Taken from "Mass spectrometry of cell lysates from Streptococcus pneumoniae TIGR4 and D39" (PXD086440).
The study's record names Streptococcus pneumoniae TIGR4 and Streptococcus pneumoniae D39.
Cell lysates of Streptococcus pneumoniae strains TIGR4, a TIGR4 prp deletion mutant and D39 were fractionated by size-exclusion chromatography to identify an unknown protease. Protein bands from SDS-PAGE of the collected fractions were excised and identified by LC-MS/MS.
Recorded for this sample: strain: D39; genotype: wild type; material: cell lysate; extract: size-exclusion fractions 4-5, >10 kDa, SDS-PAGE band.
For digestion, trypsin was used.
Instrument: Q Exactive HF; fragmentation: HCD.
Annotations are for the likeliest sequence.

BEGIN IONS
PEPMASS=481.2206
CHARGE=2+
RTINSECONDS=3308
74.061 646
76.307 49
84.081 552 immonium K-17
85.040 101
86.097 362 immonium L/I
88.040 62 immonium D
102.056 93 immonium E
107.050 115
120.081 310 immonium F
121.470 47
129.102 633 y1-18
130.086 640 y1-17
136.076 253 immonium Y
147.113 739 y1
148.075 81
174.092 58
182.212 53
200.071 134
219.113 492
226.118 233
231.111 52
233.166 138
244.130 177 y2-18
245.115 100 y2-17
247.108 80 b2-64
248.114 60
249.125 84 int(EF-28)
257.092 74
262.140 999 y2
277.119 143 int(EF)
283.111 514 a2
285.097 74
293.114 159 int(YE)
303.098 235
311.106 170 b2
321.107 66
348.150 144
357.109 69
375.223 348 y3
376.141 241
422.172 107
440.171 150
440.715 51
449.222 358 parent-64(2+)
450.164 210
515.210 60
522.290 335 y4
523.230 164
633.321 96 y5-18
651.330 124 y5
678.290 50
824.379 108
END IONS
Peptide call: M(ox)YEFLDK
Estimated confidence: secure, 99%
Next best: nothing close
Chemical formula: C44H64N8O14S; Theoretical neutral mass: 960.4263 Da; Bonds covered: 5 of 6; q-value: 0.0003; Protein match: Large ribosomal subunit protein uL5 (rplE, Q04MM4); Species: Streptococcus pneumoniae; Stretches of unproven order: M1-Y2